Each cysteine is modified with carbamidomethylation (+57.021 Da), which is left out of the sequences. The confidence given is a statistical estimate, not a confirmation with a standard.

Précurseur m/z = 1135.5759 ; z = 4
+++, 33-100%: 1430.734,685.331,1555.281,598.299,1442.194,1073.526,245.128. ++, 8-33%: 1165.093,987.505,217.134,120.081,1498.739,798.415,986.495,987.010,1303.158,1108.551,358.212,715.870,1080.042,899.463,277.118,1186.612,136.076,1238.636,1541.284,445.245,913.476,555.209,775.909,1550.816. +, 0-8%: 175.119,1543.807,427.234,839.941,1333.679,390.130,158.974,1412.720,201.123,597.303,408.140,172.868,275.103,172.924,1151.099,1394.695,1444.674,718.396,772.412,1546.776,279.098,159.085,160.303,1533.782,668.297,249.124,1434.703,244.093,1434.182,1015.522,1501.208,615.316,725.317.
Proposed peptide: RTLGPFYPSRLFDQFFGEGLFEYDLLPFLSSTISPYYR [0.99]
Modified residues: none
Theoretical neutral mass: 4538.2627 Da
Error: +2.6 ppm
Intensity explained: 91%
Cleavages seen: 23 of 37
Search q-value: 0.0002
From protein: Alpha-crystallin A chain (CRYAA, P02470)
Position in protein: 12-49
Species: Bos taurus
Stretches of unproven order: R1-F12, Y23-D24, P35-Y37
What each peak is: 120.081 imm F, 136.076 imm Y, 175.119 y1, 201.123 internal LS, 217.134 internal PF-CO, 244.093 internal DQ, 245.128 internal PF, 249.124 internal FE-CO, 277.118 internal FE, 279.098 internal YD, 358.212 internal LPF, 390.130 internal EYD-H2O, 408.140 internal EYD, 445.245 internal PFLS, 555.209 internal FEYD, 598.299 y4, 685.331 y5, 715.870 y12 2+, 718.396 b12 2+, 772.412 y13 2+, 775.909 b13 2+, 798.415 y6, 839.941 b14 2+, 899.463 y7, 913.476 b15 2+, 986.495 y8, 987.010 b16 2+, 987.505 b16 2+ 13C, 1015.522 b17 2+, 1073.526 y9, 1080.042 b18 2+, 1108.551 b19 2+, 1165.093 b20 2+, 1186.612 y10, 1238.636 b21 2+, 1303.158 b22 2+, 1333.679 y11, 1412.720 y12-H2O, 1430.734 y12, 1442.194 b24 2+, 1498.739 b25 2+, 1533.782 b13-NH3, 1543.807 y13, 1546.776 b26-NH3 2+, 1550.816 b13, 1555.281 b26 2+

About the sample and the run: Sample source (organism): Bos taurus. Conditions of this sample: material: lens cortex (laser capture microdissected). Digest: trypsin. Fragmentation by HCD; spectra measured on Q Exactive Plus.